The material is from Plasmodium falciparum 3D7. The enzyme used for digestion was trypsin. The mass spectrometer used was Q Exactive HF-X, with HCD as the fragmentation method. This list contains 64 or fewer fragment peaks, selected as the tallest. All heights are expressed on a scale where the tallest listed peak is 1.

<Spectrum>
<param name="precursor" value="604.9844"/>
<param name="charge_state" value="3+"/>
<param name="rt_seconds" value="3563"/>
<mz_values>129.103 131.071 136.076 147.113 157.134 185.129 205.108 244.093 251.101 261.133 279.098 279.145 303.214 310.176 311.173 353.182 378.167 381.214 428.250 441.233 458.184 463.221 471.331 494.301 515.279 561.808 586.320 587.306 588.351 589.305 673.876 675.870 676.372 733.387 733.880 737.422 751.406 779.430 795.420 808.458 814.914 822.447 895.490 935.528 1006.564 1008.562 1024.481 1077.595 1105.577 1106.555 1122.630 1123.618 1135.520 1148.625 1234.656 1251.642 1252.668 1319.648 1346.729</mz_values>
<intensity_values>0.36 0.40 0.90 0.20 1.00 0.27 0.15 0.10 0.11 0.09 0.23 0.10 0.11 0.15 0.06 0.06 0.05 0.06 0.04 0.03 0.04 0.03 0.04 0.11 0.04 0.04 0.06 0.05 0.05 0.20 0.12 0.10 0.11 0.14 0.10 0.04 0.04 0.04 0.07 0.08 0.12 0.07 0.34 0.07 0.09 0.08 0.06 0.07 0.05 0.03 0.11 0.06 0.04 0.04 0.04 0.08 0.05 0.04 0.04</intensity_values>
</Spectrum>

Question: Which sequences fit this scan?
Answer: ALYDVENLSAKDIAYK, probability 99%

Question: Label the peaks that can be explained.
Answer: 157.134 [a2+] | 136.076 [immonium Y] | 129.103 [y1-H2O+] | 895.490 [y8+] | 185.129 [b2+] | 279.098 [internal YD] | 147.113 [y1+] | 310.176 [y2+] | 733.387 [y13++] | 814.914 [y14++] | 494.301 [y4+] | 1122.630 [y10+] | 676.372 [y12++ M+1] | 251.101 [internal YD-CO] | 244.093 [internal EN] | 675.870 [y12++] | 1008.562 [y9+] | 808.458 [y7+] | 381.214 [y3+] | 378.167 [internal YDV] | 1105.577 [y10-NH3+] | 561.808 [y10++] | 737.422 [y6+] | 1319.648 [b12+] | 428.250 [internal AKDI] | 463.221 [b4+]